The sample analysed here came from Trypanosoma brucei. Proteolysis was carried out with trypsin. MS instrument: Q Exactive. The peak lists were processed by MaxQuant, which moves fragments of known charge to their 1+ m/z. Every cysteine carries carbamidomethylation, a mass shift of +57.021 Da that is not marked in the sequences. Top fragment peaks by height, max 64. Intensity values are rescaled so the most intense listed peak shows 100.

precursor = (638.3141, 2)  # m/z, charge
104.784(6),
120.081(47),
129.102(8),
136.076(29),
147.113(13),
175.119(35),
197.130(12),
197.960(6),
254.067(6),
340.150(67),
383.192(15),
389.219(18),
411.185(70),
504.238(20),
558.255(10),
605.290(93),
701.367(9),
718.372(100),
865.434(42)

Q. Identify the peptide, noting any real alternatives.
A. (pyro)-QLDAFLTDVDR
Confidence in the match: very strong, 99%

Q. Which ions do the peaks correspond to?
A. 120.081 F immonium | 175.119 y1 | 197.130 a2 | 340.150 b3 | 383.192 a4 | 389.219 y3 | 411.185 b4 | 504.238 y4 | 558.255 b5 | 605.290 y5 | 718.372 y6 | 865.434 y7

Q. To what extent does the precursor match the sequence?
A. Referenced to the computed m/z of 638.3144, the error is -0.5 ppm.

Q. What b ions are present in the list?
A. b3, b4 and b5.